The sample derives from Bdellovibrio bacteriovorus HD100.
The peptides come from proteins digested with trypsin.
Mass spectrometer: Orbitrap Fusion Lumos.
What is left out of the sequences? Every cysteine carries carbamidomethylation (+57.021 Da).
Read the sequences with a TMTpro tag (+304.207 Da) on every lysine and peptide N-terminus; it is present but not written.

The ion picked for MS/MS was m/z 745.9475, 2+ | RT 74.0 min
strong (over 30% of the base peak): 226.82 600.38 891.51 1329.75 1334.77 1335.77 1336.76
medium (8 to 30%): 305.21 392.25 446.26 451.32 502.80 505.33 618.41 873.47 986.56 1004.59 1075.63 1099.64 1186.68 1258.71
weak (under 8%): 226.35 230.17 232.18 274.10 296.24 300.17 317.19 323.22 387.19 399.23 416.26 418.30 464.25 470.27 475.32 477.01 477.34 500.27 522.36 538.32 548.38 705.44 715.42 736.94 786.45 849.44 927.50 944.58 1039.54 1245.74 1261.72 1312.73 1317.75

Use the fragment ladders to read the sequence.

The 2+ precursor ion, m/z 745.9475, has neutral mass 1489.880 Da.

The y ions, taken from the C-terminus, build up from water plus a proton (19.018):
y(n) 317.19: +298.17 = a gap, not read here
y(n) 416.26: +99.07 = V
y(n) 600.38: +184.12 = a gap that fits A + L/I (order open)
y(n) 715.42: +115.04 = D
y(n) 786.45: +71.03 = A
y(n) 873.47: +87.02 = S
y(n) 986.56: +113.09 = L/I
y(n) 1099.64: +113.08 = L/I
Interval from the last y ion to the full peptide (MH+): 391.25 = S with the terminal +304.21

Reading from the N-terminal end, the b series starts at a proton (1.007):
b1 392.25: +391.24 = S with the terminal +304.21
b2 505.33: +113.08 = L/I
b3 618.41: +113.08 = L/I
b4 705.44: +87.03 = S
b(n) 891.51: +186.07 = a gap that fits W, or A + D, or E + G (order open)
b(n) 1004.59: +113.08 = L/I
b(n) 1075.63: +71.04 = A
b(n) 1245.74: +170.11 = a gap that fits A + V, or G + L/I (order open)
From the end of the b ladder to the whole peptide (MH+, less water): 227.14 = a gap that fits A + R, or L/I + N, or Q + V (order open)

Between the cleavages of b 1245.74 and y 317.19, by the precursor mass: 71.04 = A

So far the sequence reads SLLSADLAVA{227.14}, with masses in place of the unread parts. L stands for leucine or isoleucine, which have the same mass.

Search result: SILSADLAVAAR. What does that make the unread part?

227.14: AR, 227.138 by calculation
Whole peptide: calculated 1489.879 Da, measured 1489.880.

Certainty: 0.99
Matched peaks: 600.38 -> y6; 891.51 -> b6; 392.25 -> b1; 873.47 -> y9; 618.41 -> b3; 986.56 -> y10; 1099.64 -> y11; 505.33 -> b2; 1004.59 -> b7; 1075.63 -> b8; 305.21 -> whole tag; 786.45 -> y8; 736.94 -> precursor-H2O++; 705.44 -> b4; 387.19 -> int. LSAD; 317.19 -> y3; 399.23 -> y4-NH3; 477.34 -> a2; 1245.74 -> b10; 274.10 -> int. SAD; 300.17 -> y3-NH3; 470.27 -> y5-NH3; 416.26 -> y4; 715.42 -> y7